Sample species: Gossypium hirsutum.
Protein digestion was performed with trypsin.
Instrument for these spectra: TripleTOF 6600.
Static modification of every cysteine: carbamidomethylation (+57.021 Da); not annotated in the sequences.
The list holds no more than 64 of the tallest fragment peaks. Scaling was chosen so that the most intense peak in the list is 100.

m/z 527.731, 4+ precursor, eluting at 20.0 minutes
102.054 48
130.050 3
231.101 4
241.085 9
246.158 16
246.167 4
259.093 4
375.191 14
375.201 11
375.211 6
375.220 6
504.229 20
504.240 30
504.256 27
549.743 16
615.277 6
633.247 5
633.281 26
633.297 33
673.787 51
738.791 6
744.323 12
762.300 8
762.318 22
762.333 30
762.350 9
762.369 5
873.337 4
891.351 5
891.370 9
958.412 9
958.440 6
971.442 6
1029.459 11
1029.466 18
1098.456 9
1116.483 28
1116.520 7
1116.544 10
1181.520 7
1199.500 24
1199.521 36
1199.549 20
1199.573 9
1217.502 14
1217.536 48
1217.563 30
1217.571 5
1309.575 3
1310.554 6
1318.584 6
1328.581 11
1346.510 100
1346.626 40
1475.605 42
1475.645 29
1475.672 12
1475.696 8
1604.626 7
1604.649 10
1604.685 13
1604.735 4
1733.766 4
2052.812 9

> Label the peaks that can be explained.
246.158 (y2), 375.201 (y3), 504.240 (y4), 633.281 (y5), 762.333 (y6), 891.370 (y7), 958.412 (b7), 1029.459 (b8), 1116.483 (b9), 1217.536 (b10), 673.787 (b11++), 1475.605 (b12), 1604.685 (b13), 615.277 (y5-H2O), 744.323 (y6-H2O), 549.743 (b9-H2O++), 1199.521 (b10-H2O), 1328.581 (b11-H2O), 102.054 (Imm-E)

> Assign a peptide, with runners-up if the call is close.
RREEEEEASTEEEEEAR (99%)

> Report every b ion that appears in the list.
b7, b8, b9, b10, b11, b12 and b13.

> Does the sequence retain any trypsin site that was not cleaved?
The number of missed sites is 2: after R1 and R2.